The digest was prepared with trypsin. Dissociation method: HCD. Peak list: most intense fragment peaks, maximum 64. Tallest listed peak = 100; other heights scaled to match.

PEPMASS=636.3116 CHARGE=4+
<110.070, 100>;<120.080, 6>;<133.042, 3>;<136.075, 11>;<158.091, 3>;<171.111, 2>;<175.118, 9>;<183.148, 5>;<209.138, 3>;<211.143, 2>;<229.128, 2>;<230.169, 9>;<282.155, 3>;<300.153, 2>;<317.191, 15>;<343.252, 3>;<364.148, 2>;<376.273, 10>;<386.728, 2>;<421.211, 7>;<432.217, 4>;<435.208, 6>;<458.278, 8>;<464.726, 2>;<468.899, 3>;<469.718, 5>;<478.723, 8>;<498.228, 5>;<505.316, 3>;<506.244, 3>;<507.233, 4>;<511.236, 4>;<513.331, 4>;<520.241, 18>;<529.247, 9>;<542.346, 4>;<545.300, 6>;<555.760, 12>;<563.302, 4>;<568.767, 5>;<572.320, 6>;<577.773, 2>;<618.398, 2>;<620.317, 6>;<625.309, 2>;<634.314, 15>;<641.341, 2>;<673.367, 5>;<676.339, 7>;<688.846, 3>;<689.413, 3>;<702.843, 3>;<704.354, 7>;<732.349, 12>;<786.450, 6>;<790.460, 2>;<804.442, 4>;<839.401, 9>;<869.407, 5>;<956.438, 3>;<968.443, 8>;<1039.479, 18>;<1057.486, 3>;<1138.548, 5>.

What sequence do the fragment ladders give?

Precursor neutral mass is 2541.217 Da (m/z 636.3116, charge state 4+).

In the y series, reading runs from the C-terminus and begins at water plus a proton (19.018):
y1 175.118: +156.100 = R
y3 317.191: +142.073 = maybe A + A
y4 432.217: +115.026 = D
y5 545.300: +113.083 = L/I
y6 676.339: +131.039 = M
y7 839.401: +163.062 = Y
y8 968.443: +129.042 = E
y9 1039.479: +71.036 = A
y10 1138.548: +99.069 = V
Gap between the last y ion and the whole peptide (MH+): 1403.68 = a gap (residues unknown)

Beginning at a proton (1.007), read the b ions from the N-terminus:
b1 343.252: +342.245 = L/I with the terminal +229.16
b2 458.278: +115.026 = D
b3 572.320: +114.042 = N
b4 732.349: +160.029 = C(+57.02)
b5 869.407: +137.058 = H
b6 956.438: +87.031 = S
b7 1057.486: +101.048 = T

b 1057.486 plus y 1138.548 differs from the neutral mass plus two protons by 347.20 = a gap (residues unknown)

The steps fix [TMT6plex]-LDNC[Carbamidomethyl]HST[347.20]VAEYMLD[142.073]R, where a mass stands for residues that they leave open. Mass does not tell L from I, so L stands for either.

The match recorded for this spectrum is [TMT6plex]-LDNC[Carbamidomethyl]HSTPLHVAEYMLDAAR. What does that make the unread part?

The gap of 347.20 is PLH, calculated 347.196.
The gap of 142.073 is AA, calculated 142.074.
Whole peptide: calculated 2541.231 Da, measured 2541.217.

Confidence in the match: 99%
Assigned peaks: 175.118: y1 | 317.191: y3 | 432.217: y4 | 545.300: y5 | 676.339: y6 | 839.401: y7 | 968.443: y8 | 1039.479: y9 | 520.241: y9 2+ | 1138.548: y10 | 343.252: b1 | 458.278: b2 | 572.320: b3 | 732.349: b4 | 869.407: b5 | 435.208: b5 2+ | 956.438: b6 | 478.723: b6 2+ | 1057.486: b7 | 529.247: b7 2+ | 577.773: b8 2+ | 634.314: b9 2+ | 702.843: b10 2+ | 468.899: b10 3+ | 158.091: y1-NH3 | 229.128: y2-NH3 | 511.236: y9-H2O 2+ | 469.718: b6-H2O 2+ | 568.767: b8-H2O 2+ | 625.309: b9-H2O 2+ | 704.354: a4 | 171.111: internal VA | 183.148: internal PL-CO | 211.143: internal PL | 300.153: internal VAE | 364.148: internal AEY | 110.070: imm(H) | 133.042: imm(C(cam)) | 136.075: imm(Y) | 230.169: tag ion